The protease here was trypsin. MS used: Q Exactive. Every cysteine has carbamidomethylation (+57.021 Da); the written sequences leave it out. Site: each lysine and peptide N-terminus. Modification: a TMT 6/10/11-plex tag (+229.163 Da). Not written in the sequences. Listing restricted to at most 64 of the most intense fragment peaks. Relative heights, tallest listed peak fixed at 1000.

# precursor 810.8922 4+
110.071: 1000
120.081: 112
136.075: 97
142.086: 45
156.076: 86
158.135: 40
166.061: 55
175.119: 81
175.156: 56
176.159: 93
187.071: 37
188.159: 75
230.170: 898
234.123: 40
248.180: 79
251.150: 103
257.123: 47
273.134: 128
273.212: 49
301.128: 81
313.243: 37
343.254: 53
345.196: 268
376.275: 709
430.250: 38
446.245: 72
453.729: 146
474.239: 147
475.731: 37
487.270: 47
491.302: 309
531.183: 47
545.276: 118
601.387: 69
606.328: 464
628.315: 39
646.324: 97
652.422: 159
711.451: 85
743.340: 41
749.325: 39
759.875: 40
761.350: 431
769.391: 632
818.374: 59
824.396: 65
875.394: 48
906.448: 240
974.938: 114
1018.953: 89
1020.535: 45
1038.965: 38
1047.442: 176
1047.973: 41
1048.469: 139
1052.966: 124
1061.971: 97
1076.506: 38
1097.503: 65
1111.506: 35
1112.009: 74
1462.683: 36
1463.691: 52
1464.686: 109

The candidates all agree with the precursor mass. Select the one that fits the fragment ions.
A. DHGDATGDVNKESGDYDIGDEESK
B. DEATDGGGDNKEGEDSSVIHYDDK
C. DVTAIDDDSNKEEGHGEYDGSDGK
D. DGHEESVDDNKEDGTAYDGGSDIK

B fits best.

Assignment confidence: confident
Fragment matches:
- 376.275: y(1)
- 491.302: y(2)
- 606.328: y(3)
- 769.391: y(4)
- 906.448: y(5)
- 453.729: y(5)²⁺
- 345.196: b(1)
- 474.239: b(2)
- 545.276: b(3)
- 646.324: b(4)
- 761.350: b(5)
- 818.374: b(6)
- 875.394: b(7)
- 1047.442: b(9)
- 759.875: b(11)²⁺
- 824.396: b(12)²⁺
- 974.938: b(15)²⁺
- 1061.971: b(17)²⁺
- 1111.506: b(18)²⁺
- 628.315: b(4)-H2O
- 743.340: b(5)-H2O
- 1052.966: b(17)-H2O²⁺
- 446.245: a(2)
- 187.071: EG internal
- 251.150: IH internal
- 273.134: HY-CO internal
- 301.128: HY internal
- 531.183: HYDD internal
- 110.071: Imm-H
- 136.075: Imm-Y
- 230.170: intact tag
- 1112.009: b(18)²⁺ M+1